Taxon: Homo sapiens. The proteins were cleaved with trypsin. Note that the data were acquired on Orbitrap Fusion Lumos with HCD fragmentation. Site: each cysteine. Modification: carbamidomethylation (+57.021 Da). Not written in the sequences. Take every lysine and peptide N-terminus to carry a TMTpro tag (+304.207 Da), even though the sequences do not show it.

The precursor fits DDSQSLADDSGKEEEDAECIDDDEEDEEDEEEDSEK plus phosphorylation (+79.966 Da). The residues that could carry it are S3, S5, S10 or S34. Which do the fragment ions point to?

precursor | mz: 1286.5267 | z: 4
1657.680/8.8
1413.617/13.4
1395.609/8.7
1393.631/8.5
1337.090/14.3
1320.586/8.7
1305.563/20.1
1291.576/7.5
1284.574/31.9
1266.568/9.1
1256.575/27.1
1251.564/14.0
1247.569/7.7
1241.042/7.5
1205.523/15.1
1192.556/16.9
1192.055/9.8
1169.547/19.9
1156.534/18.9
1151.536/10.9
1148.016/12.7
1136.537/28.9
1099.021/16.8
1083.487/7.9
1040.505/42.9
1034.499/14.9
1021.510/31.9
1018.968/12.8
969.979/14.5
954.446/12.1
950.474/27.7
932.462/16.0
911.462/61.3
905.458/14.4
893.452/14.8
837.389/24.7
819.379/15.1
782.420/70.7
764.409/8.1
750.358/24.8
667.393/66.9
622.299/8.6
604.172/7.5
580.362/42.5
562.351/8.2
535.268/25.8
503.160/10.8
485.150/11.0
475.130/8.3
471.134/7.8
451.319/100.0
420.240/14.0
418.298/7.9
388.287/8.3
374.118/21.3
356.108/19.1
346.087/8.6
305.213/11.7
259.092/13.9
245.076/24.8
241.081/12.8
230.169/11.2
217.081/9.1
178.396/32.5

Localized to S10: DDSQSLADDS[Phospho]GKEEEDAECIDDDEEDEEDEEEDSEK. On the basis of b6 at 950.474, b7 at 1021.510 and b8 at 1136.537, the site that fits is S10, not S5. The fragment evidence, b6 at 950.474, b7 at 1021.510 and b8 at 1136.537, agrees with S10 but not with S3. A fit to y3 at 667.393, y4 at 782.420 and y5 at 911.462 is obtained with S10 and not with S34.

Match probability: 0.99
Fragment ions: int. SE at 217.081 | int. EE-H2O at 241.081 | int. ED at 245.076 | int. EE at 259.092 | tag ion at 305.213 | int. DDD at 346.087 | int. EED-H2O at 356.108 | int. EED at 374.118 | b1 at 420.240 | y1 at 451.319 | int. DDDE at 475.130 | int. EEED at 503.160 | b2 at 535.268 | y2-H2O at 562.351 | y2 at 580.362 | b3 at 622.299 | y3 at 667.393 | b4 at 750.358 | y4-H2O at 764.409 | y4 at 782.420 | b5-H2O at 819.379 | b5 at 837.389 | y5-H2O at 893.452 | b12-H3PO4^2+ at 905.458 | y5 at 911.462 | b6-H2O at 932.462 | b6 at 950.474 | b12^2+ at 954.446 | b13-H3PO4^2+ at 969.979 | b13^2+ at 1018.968 | b7 at 1021.510 | b14-H3PO4^2+ at 1034.499 | y6 at 1040.505 | b14^2+ at 1083.487 | b15-H3PO4^2+ at 1099.021 | b8 at 1136.537 | b15^2+ at 1148.016 | y7-H2O at 1151.536 | b16-H3PO4^2+ at 1156.534 | y7 at 1169.547 | b17-H3PO4^2+ at 1192.055 | b17-H3PO4^2+ isotope at 1192.556 | b16^2+ at 1205.523 | b17^2+ at 1241.042 | b9 at 1251.564 | b18-H3PO4^2+ at 1256.575 | y8-H2O at 1266.568 | y8 at 1284.574 | b18^2+ at 1305.563 | b10-H3PO4 at 1320.586 | y9-H2O at 1395.609 | y9 at 1413.617 | y11 at 1657.680